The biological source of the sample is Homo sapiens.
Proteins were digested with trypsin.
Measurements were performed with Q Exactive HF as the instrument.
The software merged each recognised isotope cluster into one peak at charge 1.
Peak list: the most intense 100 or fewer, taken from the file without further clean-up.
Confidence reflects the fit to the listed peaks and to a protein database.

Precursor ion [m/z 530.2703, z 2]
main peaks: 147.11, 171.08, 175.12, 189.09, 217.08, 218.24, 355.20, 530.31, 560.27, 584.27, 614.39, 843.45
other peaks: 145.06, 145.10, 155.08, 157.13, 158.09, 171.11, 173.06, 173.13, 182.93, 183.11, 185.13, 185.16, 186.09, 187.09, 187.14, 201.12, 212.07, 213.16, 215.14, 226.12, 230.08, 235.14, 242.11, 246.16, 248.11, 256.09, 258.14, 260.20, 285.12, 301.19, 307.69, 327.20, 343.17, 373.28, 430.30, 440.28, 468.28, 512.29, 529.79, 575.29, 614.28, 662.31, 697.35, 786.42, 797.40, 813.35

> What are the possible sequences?
TDGGDPSGLLK
Confidence: very strong, 99%

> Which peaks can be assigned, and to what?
{"147.11": "y1", "189.09": "a2", "217.08": "b2", "230.08": "int. DGG", "242.11": "int. PSG", "256.09": "b3-H2O", "258.14": "int. SGL", "260.20": "y2", "307.69": "y6²⁺", "355.20": "int. PSGL", "373.28": "y3", "430.30": "y4", "468.28": "int. PSGLL", "614.39": "y6", "786.42": "y8", "843.45": "y9"}

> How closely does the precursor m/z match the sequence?
The calculated m/z is 530.2695, so the error is +1.5 ppm.